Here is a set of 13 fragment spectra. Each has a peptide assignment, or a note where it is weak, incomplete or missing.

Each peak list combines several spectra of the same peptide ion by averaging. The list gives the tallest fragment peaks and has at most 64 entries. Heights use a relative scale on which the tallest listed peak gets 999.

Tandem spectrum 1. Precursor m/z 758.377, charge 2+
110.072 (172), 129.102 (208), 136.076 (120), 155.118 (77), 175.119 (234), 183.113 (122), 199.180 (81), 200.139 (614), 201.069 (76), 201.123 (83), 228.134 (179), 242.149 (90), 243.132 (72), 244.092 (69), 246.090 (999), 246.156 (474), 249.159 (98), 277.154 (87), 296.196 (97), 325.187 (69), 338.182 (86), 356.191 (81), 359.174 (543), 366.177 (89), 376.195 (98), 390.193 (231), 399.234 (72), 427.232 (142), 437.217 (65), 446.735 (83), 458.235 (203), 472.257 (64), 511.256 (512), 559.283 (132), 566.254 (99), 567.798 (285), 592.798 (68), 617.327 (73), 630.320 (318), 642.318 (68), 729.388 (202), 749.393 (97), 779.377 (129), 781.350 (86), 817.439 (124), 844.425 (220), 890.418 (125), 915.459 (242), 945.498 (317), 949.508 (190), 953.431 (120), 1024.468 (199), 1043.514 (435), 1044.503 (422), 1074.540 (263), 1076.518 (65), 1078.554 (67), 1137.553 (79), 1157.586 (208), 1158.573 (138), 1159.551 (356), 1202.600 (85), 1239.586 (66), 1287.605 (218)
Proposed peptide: MNIIEAN[Deamidated]VATPDAR (secure, 99%)
Taxon: Escherichia coli; Order taken from the database: M1-N2, A6-N7, P11-D12
Identified fragments:
  175.119 y1
  246.090 b2
  246.156 y2
  356.191 y7-H2O^2
  359.174 b3
  458.235 y4
  472.257 b4
  559.283 y5
  630.320 y6
  729.388 y7
  915.459 y9
  1044.503 y10
  1137.553 b11-H2O
  1157.586 y11
  1158.573 y11 13C

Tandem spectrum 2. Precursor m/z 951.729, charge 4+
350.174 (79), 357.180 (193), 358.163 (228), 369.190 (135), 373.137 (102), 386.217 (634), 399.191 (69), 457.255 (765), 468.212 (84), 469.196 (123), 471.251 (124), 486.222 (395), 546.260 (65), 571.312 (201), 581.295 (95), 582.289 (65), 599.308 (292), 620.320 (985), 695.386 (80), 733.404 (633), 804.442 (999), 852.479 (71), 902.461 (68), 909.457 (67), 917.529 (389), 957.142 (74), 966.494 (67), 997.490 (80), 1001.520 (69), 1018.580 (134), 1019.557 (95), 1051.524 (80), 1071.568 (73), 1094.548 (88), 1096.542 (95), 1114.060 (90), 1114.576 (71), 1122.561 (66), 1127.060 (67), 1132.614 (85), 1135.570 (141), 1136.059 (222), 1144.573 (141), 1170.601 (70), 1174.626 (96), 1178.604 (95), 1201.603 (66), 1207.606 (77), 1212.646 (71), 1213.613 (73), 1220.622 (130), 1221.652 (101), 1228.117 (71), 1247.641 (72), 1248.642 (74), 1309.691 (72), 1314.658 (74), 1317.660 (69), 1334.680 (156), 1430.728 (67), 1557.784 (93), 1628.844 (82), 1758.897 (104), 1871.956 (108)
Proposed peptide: LQDELPATEFSMWIRPLQAELSDN[Deamidated]TLALYAPNR (probable, 90%) or LQDELPATEFSMWIRPLQ[Deamidated]AELSDNTLALYAPNR (outside chance, 10%)
Taxon: Escherichia coli; Order taken from the database: L1-D3, P6-E9, F10-M12, W13-R15, P16-E20, L21-S22, D23-N24, P31-R33
Identified fragments for the first candidate:
  357.180 b3
  358.163 internal DEL
  369.190 y3-NH3
  373.137 internal QDE
  386.217 y3
  399.191 internal PATE
  457.255 y4
  468.212 b4-H2O
  469.196 b4-NH3
  486.222 b4
  546.260 internal PATEF
  571.312 a5
  581.295 b5-H2O
  582.289 b5-H2O 13C
  599.308 b5
  620.320 y5
  733.404 y6
  804.442 y7
  909.457 b15^2
  917.529 y8
  997.490 b9
  1018.580 y9
  1178.604 b20^2
  1212.646 y21-H2O^2
  1221.652 y21^2
  1248.642 y11
  1317.660 y12-H2O
  1430.728 y13-H2O
  1871.956 y17-H2O

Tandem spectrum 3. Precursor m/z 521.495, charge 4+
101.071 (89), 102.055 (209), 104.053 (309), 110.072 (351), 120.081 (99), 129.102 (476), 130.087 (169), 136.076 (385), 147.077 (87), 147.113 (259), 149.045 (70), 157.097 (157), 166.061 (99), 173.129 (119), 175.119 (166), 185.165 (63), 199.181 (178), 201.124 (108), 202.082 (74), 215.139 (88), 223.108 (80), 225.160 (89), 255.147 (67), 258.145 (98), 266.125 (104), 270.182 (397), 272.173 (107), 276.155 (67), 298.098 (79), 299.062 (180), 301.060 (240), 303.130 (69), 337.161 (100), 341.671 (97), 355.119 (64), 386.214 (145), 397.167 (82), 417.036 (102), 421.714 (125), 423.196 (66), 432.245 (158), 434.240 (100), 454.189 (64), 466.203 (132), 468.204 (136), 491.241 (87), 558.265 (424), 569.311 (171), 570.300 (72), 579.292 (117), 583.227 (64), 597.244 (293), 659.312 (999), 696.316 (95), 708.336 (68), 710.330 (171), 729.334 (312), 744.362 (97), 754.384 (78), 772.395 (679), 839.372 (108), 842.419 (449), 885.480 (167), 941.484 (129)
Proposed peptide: MGAHAEIESN[Deamidated]TVIC[Carbamidomethyl]HGVEK (secure, 99%)
Taxon: Escherichia coli; Order taken from the database: M1-H4, N10-T11, G16-V17
Identified fragments:
  102.055 imm(E)
  104.053 imm(M)
  110.072 imm(H)
  129.102 y1-H2O
  130.087 y1-NH3
  147.113 y1
  258.145 y2-H2O
  266.125 internal GAH
  276.155 y2
  337.161 internal GAHA
  355.119 internal C[Carbamidomethyl]HG
  397.167 b4
  421.714 y7^2
  423.196 internal HGVE
  432.245 y4
  454.189 internal C[Carbamidomethyl]HGV
  468.204 b5
  569.311 y5
  579.292 y10^2
  597.244 b6
  710.330 b7
  729.334 y6
  839.372 b8
  842.419 y7
  941.484 y8

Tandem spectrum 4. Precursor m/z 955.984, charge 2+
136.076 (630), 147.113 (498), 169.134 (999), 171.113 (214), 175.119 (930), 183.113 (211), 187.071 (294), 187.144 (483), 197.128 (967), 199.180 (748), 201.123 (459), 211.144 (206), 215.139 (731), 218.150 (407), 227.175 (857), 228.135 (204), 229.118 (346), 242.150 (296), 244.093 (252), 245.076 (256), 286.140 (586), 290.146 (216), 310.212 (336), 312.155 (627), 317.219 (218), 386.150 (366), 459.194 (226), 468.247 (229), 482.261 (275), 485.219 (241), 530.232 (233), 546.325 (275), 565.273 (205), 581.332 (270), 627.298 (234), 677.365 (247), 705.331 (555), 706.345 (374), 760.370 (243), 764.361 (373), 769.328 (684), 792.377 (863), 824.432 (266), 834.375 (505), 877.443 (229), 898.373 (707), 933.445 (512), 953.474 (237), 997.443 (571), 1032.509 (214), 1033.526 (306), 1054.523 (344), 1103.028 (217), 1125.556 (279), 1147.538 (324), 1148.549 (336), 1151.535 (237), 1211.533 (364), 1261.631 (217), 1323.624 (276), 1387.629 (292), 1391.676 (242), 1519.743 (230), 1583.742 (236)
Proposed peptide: LTIPVDM[Oxidation]ATEFMTQVAK (secure, 99%)
Taxon: Escherichia coli; Order taken from the database: L1-T2, P4-V5, D6-M7, T13-Q14
Identified fragments:
  147.113 y1
  187.144 a2
  197.128 b2-H2O
  201.123 y2-NH3
  215.139 b2
  218.150 y2
  310.212 b3-H2O
  312.155 internal PVD
  317.219 y3
  459.194 internal PVDM[Oxidation]
  530.232 internal PVDM[Oxidation]A
  546.325 y5
  677.365 y6
  760.370 y14-CH4SO^2
  792.377 y14^2
  824.432 y7
  953.474 y8
  1054.523 y9
  1125.556 y10
  1323.624 y12-CH4SO
  1387.629 y12
  1519.743 y14-CH4SO
  1583.742 y14

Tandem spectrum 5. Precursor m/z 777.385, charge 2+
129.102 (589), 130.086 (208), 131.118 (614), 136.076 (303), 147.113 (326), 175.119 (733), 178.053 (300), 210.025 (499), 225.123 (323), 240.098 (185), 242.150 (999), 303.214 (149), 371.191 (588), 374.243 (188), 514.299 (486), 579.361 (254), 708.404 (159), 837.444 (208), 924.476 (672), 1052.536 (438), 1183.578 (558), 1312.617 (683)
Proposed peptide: LQEMQSEEYLKR (secure, 99%)
Taxon: Escherichia coli; Order taken from the database: L1-Q2, Y9-L10
Identified fragments:
  136.076 imm(Y)
  175.119 y1
  225.123 b2-NH3
  242.150 b2
  303.214 y2
  371.191 b3
  579.361 y4
  708.404 y5
  837.444 y6
  924.476 y7
  1052.536 y8
  1183.578 y9
  1312.617 y10

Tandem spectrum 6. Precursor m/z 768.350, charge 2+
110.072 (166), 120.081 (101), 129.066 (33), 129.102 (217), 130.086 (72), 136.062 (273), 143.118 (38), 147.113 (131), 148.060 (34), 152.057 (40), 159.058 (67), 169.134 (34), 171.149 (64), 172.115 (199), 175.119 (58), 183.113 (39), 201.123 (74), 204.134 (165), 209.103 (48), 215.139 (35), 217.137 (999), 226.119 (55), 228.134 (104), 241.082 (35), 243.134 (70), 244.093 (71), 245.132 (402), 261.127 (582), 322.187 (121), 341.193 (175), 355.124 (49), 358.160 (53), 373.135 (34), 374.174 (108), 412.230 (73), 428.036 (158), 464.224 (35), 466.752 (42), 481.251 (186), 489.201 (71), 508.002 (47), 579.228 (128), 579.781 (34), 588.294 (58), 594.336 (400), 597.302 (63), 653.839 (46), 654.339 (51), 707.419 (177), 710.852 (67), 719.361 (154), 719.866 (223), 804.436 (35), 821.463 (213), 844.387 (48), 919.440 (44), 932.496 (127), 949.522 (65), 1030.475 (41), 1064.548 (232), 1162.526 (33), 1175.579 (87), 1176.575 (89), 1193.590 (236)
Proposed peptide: MLEDQNLIS[Phospho]AHGK (secure, 99%)
Taxon: Escherichia coli; Order taken from the database: M1-L2, N6-L7
Identified fragments:
  110.072 imm(H)
  129.102 y1-H2O
  130.086 y1-NH3
  147.113 y1
  204.134 y2
  209.103 internal AH
  215.139 internal LE-CO
  217.137 a2
  228.134 internal NL
  243.134 internal LE
  244.093 internal DQ
  245.132 b2
  341.193 y3
  355.124 internal EDQ-H2O
  358.160 internal LED
  373.135 internal EDQ
  374.174 b3
  412.230 y4
  481.251 y5-H3PO4
  489.201 b4
  579.228 y5
  594.336 y6-H3PO4
  597.302 y11-H3PO4^2
  653.839 y12-H3PO4^2
  654.339 y12-H3PO4^2 13C
  707.419 y7-H3PO4
  719.361 prec-H3PO4^2
  719.866 prec-H3PO4^2 13C
  821.463 y8-H3PO4
  844.387 b7
  919.440 y8
  949.522 y9-H3PO4
  1030.475 y9-NH3
  1064.548 y10-H3PO4
  1162.526 y10
  1193.590 y11-H3PO4

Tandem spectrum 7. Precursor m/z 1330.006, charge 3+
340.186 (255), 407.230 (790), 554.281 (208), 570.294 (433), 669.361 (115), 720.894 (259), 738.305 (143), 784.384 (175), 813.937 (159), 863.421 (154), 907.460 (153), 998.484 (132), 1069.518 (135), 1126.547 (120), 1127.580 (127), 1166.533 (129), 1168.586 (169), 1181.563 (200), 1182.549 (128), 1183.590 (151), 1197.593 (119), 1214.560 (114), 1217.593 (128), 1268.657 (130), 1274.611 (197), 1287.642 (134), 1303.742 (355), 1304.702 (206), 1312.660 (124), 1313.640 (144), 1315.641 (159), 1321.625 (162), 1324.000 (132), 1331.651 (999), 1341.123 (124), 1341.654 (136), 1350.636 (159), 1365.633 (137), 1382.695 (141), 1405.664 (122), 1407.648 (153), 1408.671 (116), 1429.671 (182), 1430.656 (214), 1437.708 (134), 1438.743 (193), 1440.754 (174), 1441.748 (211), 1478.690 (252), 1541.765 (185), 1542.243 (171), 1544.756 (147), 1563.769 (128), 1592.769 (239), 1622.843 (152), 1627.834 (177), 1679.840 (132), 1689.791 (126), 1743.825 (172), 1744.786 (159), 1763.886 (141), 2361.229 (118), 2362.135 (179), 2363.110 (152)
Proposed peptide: LRTDYVDLTLIHWPSPN[Deamidated]DEVSVEEFMQALLEAKK (probable, 90%)
Taxon: Escherichia coli; Order taken from the database: L1-D7, L8-I11, P14-D18, E19-V20, S21-E23, F25-M26, Q27-K34
Identified fragments:
  720.894 b12^2
  813.937 b13^2
  863.421 b7
  1069.518 b18^2
  1181.563 y21^2
  1183.590 b20^2
  1274.611 y22^2
  1303.742 b11
  1324.000 prec-H2O^3
  1341.123 b23^2
  1405.664 b24^2
  1440.754 b12
  1441.748 b12 13C
  1544.756 b26^2
  1622.843 y14
  2362.135 y21
  2363.110 y21 13C

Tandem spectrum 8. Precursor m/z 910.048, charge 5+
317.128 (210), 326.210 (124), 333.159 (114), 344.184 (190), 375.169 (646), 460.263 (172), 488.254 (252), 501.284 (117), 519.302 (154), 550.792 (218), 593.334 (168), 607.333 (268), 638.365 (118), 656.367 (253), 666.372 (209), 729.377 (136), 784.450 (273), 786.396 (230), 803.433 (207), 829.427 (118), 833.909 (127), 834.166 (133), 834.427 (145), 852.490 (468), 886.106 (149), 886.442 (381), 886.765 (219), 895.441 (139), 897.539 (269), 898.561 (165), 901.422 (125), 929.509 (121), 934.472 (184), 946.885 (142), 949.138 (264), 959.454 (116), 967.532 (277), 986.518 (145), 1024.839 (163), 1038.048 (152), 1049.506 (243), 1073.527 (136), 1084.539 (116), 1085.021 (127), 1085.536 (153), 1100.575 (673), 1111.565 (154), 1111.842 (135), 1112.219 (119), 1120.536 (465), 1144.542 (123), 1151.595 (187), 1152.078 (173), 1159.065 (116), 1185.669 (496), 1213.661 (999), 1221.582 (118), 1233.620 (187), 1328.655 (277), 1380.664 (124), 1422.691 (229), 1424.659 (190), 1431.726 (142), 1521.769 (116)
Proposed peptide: MGQPLRVFGN[Deamidated]LPYN[Deamidated]ISTPLMFHLFSYTDAIADMHFMLQK (secure, 99%)
Taxon: Escherichia coli; Order taken from the database: M1-Q3, P4-F8, N10-Y13, N14-I15, S16-T17, P18-F21, H22-L23, F24-A29, M36-K39
Identified fragments:
  317.128 b3
  501.284 y4-H2O
  519.302 y4
  666.372 y5
  729.377 b13-NH3^2
  786.396 y6-NH3
  803.433 y6
  886.106 y22^3
  886.442 b16-H2O^2
  929.509 b8
  934.472 y7
  959.454 y16^2
  986.518 b9
  1024.839 y26^3
  1049.506 y8
  1084.539 y18^2
  1120.536 y9
  1233.620 y10
  1328.655 y22^2
  1422.691 y24^2

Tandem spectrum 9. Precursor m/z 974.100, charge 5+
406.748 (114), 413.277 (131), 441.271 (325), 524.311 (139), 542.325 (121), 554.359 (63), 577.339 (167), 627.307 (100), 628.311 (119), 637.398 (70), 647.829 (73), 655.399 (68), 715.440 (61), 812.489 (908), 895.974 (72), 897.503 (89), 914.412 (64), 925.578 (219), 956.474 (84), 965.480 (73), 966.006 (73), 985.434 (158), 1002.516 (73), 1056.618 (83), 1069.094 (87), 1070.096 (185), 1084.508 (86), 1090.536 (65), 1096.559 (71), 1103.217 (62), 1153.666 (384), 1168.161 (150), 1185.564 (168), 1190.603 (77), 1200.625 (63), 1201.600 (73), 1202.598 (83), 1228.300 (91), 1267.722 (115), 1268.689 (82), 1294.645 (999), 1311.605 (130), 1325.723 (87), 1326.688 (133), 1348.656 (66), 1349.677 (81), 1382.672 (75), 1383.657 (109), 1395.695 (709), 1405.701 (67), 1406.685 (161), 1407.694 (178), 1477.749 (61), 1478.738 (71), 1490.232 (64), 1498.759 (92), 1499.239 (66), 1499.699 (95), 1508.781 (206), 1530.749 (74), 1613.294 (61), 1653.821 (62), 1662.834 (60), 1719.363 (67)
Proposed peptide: LVDITMTQNQITYDRLNVTLTRDDVMGESLYNPMLPGIVADLK (uncertain, 60%)
Identified fragments:
  406.748 y8^2
  413.277 a4
  441.271 b4
  524.311 b5-H2O
  542.325 b5
  577.339 y11^2
  715.440 y7
  812.489 y8
  925.578 y9
  965.480 y18-H2O^2
  966.006 y18-NH3^2
  1056.618 y10
  1153.666 y11
  1200.625 b31^3
  1267.722 y12
  1653.821 b29-NH3^2

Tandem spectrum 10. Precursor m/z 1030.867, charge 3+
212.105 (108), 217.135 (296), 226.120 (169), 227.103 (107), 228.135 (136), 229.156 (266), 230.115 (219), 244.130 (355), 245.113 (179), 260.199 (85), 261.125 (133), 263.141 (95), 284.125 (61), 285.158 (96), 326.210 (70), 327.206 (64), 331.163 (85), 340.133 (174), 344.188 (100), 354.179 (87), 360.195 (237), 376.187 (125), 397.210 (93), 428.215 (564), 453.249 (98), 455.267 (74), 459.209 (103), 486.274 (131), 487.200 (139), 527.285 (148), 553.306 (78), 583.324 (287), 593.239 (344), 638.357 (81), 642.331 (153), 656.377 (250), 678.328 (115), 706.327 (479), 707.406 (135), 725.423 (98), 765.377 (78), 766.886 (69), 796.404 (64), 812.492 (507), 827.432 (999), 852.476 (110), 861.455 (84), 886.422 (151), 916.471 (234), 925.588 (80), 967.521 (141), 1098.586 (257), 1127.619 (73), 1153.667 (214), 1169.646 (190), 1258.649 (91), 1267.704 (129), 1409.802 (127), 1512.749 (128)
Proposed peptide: LNVTLTRDDVM[Oxidation]GESLYNPMLPGIVADLK (favoured, 70%) or LNVTLTRDDVMGESLYNPM[Oxidation]LPGIVADLK (outside chance, 15%)
Taxon: Escherichia coli
Identified fragments for the first candidate:
  228.135 b2
  260.199 y2
  327.206 b3
  765.377 b14-H2O^2
  812.492 y8
  925.588 y9
  1127.619 b10
  1153.667 y11
  1267.704 y12

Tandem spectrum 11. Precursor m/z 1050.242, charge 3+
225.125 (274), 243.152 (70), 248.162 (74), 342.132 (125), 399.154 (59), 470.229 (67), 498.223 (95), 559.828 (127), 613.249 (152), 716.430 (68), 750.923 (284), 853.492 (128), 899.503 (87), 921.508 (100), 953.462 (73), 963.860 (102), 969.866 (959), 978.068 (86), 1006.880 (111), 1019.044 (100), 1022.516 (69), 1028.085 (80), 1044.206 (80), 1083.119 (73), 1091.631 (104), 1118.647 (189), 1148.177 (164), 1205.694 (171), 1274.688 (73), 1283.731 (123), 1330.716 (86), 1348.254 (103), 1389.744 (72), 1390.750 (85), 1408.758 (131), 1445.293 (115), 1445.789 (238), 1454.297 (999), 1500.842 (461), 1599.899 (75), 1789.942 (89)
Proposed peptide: LQPDEGVDIQVLNKVPGLDHKHNLQITK (secure, 99%)
Taxon: Escherichia coli; Order taken from the database: L1-Q2, P3-D4, G6-V7, Q10-V11, L12-K14, P16-D19, H20-K21, N23-L24, Q25-I26, T27-K28
Identified fragments:
  225.125 b2-NH3
  248.162 y2
  342.132 internal PDE
  399.154 internal PDEG
  498.223 internal PDEGV
  559.828 y9^2
  613.249 internal PDEGVD
  716.430 y6
  750.923 y13^2
  853.492 y7
  969.866 y26^3
  978.068 y17^2
  1083.119 y19-NH3^2
  1091.631 y19^2
  1118.647 y9
  1148.177 y20^2
  1205.694 y21^2
  1283.731 y23^2
  1330.716 b24^2
  1348.254 y24^2
  1445.293 y26-H2O^2
  1445.789 y26-NH3^2
  1454.297 y26^2
  1500.842 y13
  1599.899 y14

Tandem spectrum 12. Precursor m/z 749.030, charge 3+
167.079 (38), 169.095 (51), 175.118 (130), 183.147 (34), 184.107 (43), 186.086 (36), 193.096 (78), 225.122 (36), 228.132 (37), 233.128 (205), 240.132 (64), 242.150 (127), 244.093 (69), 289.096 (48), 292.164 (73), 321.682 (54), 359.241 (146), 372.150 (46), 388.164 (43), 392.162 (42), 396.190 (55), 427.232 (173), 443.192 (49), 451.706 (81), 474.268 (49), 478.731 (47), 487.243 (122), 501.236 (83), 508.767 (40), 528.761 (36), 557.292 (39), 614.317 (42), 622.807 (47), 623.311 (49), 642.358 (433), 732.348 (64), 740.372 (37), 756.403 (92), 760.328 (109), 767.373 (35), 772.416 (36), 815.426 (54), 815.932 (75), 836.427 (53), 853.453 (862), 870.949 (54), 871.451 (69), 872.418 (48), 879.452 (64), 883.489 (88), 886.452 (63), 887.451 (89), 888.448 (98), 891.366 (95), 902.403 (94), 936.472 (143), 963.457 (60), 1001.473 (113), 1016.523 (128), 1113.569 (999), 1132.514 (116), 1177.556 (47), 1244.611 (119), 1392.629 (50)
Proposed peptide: LQKN[Deamidated]EC[Carbamidomethyl]QVMPYPNPADIAR (secure, 99%)
Taxon: Escherichia coli; Order taken from the database: L1-Q2, K3-E5, C6-Q7, P14-A15, I17-A18
Identified fragments:
  169.095 internal PA
  175.118 y1
  225.122 b2-NH3
  228.132 internal QV
  242.150 b2
  289.096 internal C[Carbamidomethyl]Q
  321.682 y6^2
  359.241 y3
  388.164 internal C[Carbamidomethyl]QV
  392.162 internal MPY
  427.232 y8^2
  443.192 b7-NH3^2
  451.706 b7^2
  474.268 y4
  501.236 b8^2
  508.767 y9^2
  557.292 y10^2
  614.317 b5
  622.807 y11^2
  623.311 y11^2 13C
  642.358 y6
  756.403 y7
  836.427 y8-NH3
  853.453 y8
  902.403 b7
  1001.473 b8
  1016.523 y9
  1113.569 y10
  1132.514 b9
  1244.611 y11
  1392.629 b11

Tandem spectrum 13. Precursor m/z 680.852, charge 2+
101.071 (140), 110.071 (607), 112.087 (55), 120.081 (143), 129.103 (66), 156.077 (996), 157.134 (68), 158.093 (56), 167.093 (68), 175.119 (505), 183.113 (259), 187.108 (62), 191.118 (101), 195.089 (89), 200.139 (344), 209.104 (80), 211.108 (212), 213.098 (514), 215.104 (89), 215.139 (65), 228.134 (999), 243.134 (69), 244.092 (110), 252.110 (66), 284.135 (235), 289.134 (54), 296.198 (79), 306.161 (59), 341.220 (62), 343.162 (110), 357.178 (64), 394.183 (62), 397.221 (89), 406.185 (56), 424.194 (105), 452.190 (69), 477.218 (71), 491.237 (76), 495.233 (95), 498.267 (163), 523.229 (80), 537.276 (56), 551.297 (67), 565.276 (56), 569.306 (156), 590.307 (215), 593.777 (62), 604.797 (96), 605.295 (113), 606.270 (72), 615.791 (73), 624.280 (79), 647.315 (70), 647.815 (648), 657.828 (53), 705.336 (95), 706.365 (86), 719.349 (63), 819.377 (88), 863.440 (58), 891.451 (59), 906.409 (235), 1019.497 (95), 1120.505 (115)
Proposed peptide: LNIEANHATLAGH (secure, 99%)
Taxon: Escherichia coli; Order taken from the database: L1-N2, A5-N6
Identified fragments:
  110.071 imm(H)
  156.077 y1
  195.089 y2-H2O
  200.139 a2
  209.104 internal HA
  211.108 b2-NH3
  213.098 y2
  215.139 internal TL
  228.134 b2
  243.134 internal IE
  252.110 internal NH
  284.135 y3
  341.220 b3
  357.178 internal NIE
  394.183 internal ANHA
  397.221 y4
  424.194 internal NHAT
  452.190 internal EANH
  498.267 y5
  551.297 y6-H2O
  569.306 y6
  615.791 y12-NH3^2
  706.365 y7
  863.440 b8
  891.451 y9

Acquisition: Organism of origin: Escherichia coli. Acquired with HCD fragmentation.